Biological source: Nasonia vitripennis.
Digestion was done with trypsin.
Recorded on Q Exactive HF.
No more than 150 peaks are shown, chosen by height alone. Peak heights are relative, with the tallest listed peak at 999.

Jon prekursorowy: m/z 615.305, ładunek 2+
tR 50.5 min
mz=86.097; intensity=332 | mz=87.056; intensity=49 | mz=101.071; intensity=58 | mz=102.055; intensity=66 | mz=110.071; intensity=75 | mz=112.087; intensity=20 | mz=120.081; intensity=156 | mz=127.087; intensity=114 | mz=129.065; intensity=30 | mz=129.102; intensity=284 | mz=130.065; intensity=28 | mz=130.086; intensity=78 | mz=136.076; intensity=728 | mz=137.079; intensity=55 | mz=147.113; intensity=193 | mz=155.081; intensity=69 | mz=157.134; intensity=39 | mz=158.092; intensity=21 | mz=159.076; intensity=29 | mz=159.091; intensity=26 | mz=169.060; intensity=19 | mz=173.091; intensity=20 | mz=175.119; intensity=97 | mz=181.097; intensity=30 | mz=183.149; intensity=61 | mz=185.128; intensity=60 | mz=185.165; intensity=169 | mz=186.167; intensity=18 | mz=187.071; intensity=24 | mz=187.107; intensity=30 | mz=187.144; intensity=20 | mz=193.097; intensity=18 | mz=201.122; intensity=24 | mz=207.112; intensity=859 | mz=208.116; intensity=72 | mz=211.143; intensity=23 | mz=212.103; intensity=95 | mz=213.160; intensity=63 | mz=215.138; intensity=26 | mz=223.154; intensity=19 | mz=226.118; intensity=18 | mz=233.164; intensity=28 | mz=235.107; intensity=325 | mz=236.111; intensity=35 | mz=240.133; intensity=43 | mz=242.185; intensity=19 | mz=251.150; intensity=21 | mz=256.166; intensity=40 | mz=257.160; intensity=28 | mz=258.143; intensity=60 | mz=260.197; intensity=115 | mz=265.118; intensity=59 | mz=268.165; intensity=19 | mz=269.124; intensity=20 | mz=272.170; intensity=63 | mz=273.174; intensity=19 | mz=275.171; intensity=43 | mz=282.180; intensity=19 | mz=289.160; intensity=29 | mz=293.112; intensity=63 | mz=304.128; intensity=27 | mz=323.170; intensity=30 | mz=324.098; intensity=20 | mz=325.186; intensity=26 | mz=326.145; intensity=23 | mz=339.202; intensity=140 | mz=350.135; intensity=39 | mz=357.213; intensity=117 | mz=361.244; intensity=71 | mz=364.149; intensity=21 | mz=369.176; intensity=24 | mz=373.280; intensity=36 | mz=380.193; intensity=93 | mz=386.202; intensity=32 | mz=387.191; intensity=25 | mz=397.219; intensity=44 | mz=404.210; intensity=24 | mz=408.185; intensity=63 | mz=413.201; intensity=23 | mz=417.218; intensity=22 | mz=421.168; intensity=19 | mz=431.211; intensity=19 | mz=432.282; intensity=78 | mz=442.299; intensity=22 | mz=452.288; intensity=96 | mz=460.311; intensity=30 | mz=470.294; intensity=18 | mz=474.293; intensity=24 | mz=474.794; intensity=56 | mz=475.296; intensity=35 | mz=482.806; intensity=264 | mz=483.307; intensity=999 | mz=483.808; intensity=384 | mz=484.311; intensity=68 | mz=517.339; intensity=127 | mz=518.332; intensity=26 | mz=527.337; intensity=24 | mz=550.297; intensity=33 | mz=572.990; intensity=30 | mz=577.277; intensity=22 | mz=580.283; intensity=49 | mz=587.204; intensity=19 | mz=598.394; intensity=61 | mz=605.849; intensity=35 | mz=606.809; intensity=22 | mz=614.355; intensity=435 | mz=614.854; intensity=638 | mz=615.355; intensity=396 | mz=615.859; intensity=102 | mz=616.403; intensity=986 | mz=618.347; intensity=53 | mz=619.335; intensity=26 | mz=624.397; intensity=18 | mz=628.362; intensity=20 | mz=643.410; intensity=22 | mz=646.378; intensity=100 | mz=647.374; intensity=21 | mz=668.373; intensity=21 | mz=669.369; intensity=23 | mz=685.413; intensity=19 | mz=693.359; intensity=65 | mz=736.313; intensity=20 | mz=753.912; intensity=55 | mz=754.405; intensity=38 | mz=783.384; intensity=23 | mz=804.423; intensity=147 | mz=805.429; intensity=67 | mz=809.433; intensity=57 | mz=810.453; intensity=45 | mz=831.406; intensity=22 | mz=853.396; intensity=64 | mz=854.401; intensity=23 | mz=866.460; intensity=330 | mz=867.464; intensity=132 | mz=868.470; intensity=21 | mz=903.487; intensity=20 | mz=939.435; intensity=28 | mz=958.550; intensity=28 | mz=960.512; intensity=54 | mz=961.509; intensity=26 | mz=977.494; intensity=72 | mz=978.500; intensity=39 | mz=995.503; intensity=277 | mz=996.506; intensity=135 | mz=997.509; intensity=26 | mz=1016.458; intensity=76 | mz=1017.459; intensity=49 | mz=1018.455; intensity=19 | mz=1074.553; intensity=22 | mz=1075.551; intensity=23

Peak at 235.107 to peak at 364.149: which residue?
The gap equals 129.042 and corresponds to glutamate (E), which has a residue mass of 129.043.

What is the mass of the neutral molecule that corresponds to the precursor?
It is 1228.595 Da, since (m/z − 1.00728) × 2 gives that value.

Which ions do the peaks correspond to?
ion	m/z
y1	147.113
y2	260.197
y3	373.280
y4	460.311
y5	517.339
y6	646.378
y7	809.433
y8	866.460
y9	995.503
b2	235.107
b3	364.149
b4	421.168
y1-H2O	129.102
y1-NH3	130.086
y2-H2O	242.185
y4-H2O	442.299
y6-H2O	628.362
y9-H2O	977.494
a2	207.112
int(GSL-H2O)	240.133
int(GSL)	258.143
int(YEG)	350.135
immonium L/I	86.097
immonium E	102.055
immonium Y	136.076
immonium Y iso1	137.079
a2 iso1	208.116
b2 iso1	236.111
y8 iso1	867.464
y8 iso2	868.470
y9-H2O iso1	978.500
y9 iso1	996.506
y9 iso2	997.509

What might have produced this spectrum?
AYEGYEGSLLK
P(correct): 99%
Close rivals: -

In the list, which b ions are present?
b2, b3 and b4.

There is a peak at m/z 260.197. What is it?
Ion: y2. m/z: 260.197. Corresponds to the last 2 residues (LK), charge 1+.

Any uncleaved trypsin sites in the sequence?
Missed sites: 0.

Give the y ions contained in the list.
y1, y2, y3, y4, y5, y6, y7, y8 and y9.